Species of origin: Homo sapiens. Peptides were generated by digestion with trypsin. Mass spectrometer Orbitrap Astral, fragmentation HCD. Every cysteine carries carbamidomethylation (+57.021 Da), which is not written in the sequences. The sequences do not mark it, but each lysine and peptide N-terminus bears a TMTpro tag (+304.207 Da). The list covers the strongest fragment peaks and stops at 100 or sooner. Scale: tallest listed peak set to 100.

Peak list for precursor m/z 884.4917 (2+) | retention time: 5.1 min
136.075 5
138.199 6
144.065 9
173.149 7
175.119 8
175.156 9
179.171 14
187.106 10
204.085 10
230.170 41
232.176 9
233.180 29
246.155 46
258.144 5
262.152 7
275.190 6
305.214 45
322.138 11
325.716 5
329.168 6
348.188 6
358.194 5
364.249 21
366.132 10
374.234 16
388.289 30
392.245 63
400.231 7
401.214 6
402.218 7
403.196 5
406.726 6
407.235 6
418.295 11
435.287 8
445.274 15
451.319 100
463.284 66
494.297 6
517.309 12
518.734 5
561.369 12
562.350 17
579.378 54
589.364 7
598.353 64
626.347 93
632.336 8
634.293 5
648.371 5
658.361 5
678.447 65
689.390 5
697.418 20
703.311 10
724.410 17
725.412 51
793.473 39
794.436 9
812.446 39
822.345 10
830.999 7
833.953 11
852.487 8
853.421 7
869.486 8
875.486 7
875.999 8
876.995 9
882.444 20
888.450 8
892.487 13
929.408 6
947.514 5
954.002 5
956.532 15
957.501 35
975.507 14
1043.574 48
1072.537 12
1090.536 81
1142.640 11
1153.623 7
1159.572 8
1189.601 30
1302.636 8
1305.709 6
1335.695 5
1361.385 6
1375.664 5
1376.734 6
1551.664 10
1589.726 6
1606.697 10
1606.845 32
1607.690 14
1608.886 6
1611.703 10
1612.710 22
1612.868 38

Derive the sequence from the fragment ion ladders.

Neutral precursor mass: 1766.969 Da, from m/z 884.4917 at charge 2+.

From the C-terminus, the y series, with water plus one proton (19.018) as its origin:
y1 451.319: +432.301 = K(+304.21)
y2 579.378: +128.059 = Q
y3 678.447: +99.069 = V
y4 793.473: +115.026 = D
y5 956.532: +163.059 = Y
y6 1043.574: +87.042 = S
y7 1142.640: +99.066 = V
y8 1305.709: +163.069 = Y
y9 1376.734: +71.025 = A
Step from the last y ion to MH+: 391.24 = S with the terminal +304.21

b ions, from the N-terminus, starting at a proton (1.007):
b1 392.245: +391.238 = S with the terminal +304.21
b2 463.284: +71.039 = A
b3 626.347: +163.063 = Y
b4 725.412: +99.065 = V
b5 812.446: +87.034 = S
b6 975.507: +163.061 = Y
b7 1090.536: +115.029 = D
b8 1189.601: +99.065 = V
From the last b ion to the whole peptide (MH+ - H2O): 560.36 = a gap, perhaps K(+304.21) + Q

SAYVSYDVQK is the matched peptide, and its calculated mass is 1766.970 Da.

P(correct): 99%
Peak identities: 451.32 y1, 579.38 y2, 678.45 y3, 793.47 y4, 956.53 y5, 1043.57 y6, 1142.64 y7, 1305.71 y8, 1376.73 y9, 392.25 b1, 463.28 b2, 626.35 b3, 725.41 b4, 812.45 b5, 975.51 b6, 1090.54 b7, 1189.60 b8, 561.37 y2-H2O, 562.35 y2-NH3, 445.27 b2-H2O, 794.44 b5-H2O, 957.50 b6-H2O, 1072.54 b7-H2O, 364.25 a1, 435.29 a2, 598.35 a3, 697.42 a4, 947.51 a6, 875.49 precursor-H2O^2, 187.11 int VS, 136.08 imm. Y, 305.21 intact tag